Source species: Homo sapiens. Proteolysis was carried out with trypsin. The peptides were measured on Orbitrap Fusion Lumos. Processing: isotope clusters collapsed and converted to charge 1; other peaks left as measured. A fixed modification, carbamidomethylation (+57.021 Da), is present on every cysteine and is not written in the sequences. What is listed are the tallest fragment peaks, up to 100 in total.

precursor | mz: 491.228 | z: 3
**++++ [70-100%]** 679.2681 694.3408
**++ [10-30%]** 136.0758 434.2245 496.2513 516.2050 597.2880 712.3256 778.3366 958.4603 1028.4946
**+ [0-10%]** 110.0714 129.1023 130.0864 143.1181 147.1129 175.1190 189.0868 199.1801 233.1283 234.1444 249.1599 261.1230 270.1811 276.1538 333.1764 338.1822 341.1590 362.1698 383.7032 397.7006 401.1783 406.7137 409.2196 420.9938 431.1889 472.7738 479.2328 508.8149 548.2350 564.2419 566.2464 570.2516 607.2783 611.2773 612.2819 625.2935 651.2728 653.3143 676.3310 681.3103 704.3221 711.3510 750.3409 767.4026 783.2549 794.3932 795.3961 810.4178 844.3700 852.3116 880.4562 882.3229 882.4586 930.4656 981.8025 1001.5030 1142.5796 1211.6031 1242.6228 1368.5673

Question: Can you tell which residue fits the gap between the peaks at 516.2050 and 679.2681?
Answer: The gap equals 163.0631 and corresponds to tyrosine (Y), which has a residue mass of 163.0633.

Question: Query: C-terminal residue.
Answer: Lysine (K).

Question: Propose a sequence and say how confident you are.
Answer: DREDYVPYTGEK
Est. probability: 99%

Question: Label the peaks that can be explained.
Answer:
694.3408 y6+
679.2681 b5+
516.2050 b4+
778.3366 b6+
136.0758 imm Y
434.2245 y4+
597.2880 y5+
651.2728 a5+
750.3409 a6+
676.3310 y6-H2O+
548.2350 int(PYTGE)
233.1283 int(PY-CO)
333.1764 y3+
129.1023 y1-H2O+
147.1129 y1+
261.1230 int(PY)
570.2516 b9++
276.1538 y2+
401.1783 b3+
362.1698 int(PYT)
564.2419 int(REDY)
130.0864 y1-NH3+

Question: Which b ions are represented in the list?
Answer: b3, b4, b5, b6 and b9.